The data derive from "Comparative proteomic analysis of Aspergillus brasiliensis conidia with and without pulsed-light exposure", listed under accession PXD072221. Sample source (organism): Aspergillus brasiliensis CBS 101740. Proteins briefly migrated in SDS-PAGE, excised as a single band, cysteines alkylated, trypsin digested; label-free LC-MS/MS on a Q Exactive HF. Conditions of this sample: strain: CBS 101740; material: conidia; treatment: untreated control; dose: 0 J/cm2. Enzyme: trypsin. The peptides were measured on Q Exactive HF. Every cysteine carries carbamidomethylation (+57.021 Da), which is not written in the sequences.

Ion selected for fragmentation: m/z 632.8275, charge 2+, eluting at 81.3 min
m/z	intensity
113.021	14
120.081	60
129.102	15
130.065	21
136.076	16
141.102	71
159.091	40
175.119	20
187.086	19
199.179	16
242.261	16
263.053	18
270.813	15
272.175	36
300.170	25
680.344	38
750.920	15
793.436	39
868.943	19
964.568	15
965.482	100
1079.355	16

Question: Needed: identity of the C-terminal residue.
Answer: The residue is arginine (R).

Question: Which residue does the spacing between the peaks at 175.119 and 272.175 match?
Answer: The observed gap, 97.056, agrees with the residue mass of proline (P), 97.053.

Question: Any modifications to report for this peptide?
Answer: No, none.

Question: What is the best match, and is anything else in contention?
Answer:
  LWGDIFFNPR: 99%

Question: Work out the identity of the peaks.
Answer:
965.482	y8
120.081	imm(F)
159.091	imm(W)
793.436	y6
680.344	y5
272.175	y2
300.170	b2
175.119	y1

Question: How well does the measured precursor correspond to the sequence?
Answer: Taking 632.8273 as the calculated m/z, the error equals +0.3 ppm.

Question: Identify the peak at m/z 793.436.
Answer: The peak at m/z 793.436 is assigned to y6, which represents the last 6 residues (IFFNPR), charge 1+.